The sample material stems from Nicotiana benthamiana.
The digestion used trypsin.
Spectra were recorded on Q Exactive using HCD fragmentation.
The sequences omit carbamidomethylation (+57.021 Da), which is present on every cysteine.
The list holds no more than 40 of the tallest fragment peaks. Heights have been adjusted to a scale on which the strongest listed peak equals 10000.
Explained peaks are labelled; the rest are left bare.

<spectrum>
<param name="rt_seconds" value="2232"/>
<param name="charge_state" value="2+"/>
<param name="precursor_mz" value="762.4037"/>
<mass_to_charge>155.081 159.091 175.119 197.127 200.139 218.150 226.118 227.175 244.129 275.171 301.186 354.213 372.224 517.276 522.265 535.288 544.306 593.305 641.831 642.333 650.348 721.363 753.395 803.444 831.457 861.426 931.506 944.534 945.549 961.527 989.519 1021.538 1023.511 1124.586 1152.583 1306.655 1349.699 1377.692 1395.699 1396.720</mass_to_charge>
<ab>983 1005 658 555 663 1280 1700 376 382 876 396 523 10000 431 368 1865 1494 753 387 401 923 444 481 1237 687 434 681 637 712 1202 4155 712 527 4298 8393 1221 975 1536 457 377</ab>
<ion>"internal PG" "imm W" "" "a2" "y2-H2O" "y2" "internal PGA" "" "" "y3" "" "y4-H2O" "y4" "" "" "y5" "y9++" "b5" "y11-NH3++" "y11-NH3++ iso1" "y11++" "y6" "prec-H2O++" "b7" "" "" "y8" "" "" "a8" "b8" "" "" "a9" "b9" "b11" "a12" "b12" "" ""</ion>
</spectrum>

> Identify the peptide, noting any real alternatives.
(pyro)-QIPDRPLWYPGAK (0.99)